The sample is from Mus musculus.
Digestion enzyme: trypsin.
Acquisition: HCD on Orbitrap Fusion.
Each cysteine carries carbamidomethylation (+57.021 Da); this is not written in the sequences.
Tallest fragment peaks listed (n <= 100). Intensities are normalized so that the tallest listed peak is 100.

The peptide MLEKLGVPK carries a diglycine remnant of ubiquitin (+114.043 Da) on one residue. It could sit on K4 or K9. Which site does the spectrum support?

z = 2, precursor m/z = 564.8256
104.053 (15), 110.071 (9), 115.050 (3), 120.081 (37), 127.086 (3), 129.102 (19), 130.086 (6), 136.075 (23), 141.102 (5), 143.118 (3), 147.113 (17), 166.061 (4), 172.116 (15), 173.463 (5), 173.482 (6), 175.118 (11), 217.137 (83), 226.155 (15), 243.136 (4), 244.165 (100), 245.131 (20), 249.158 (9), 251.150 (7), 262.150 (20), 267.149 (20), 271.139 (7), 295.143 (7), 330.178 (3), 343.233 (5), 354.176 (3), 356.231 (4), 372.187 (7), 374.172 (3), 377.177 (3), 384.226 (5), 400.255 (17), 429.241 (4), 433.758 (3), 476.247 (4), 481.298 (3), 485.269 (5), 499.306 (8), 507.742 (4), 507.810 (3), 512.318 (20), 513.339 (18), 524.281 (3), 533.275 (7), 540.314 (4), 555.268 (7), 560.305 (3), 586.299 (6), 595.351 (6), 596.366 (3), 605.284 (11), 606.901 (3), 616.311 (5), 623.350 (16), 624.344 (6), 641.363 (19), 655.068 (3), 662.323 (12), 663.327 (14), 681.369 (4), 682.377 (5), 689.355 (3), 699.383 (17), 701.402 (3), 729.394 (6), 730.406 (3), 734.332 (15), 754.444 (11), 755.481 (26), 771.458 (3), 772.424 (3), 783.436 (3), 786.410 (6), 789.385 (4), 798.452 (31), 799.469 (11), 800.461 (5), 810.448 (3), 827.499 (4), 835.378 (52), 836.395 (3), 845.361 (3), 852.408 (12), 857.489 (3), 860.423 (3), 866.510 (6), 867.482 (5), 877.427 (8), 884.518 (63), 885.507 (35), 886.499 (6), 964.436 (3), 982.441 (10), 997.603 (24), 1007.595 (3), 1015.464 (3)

The ion evidence from y2 at 244.165, y4 at 400.255 and y5 at 513.339 matches a modified K4 and not a modification on K9. Answer: K4 (MLEK(+114.04)LGVPK).

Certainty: firm
Peaks accounted for: 147.113 = y1; 244.165 = y2; 343.233 = y3; 400.255 = y4; 513.339 = y5; 755.481 = y6; 884.518 = y7; 997.603 = y8; 499.306 = y8²⁺; 245.131 = b2; 374.172 = b3; 616.311 = b4; 729.394 = b5; 786.410 = b6; 129.102 = y1-H2O; 130.086 = y1-NH3; 226.155 = y2-H2O; 866.510 = y7-H2O; 433.758 = y7-H2O²⁺; 867.482 = b7-H2O; 217.137 = a2; 701.402 = a5; 485.269 = int(LEK(+114.04)); 512.318 = int(K(+114.04)LGV); 104.053 = immonium M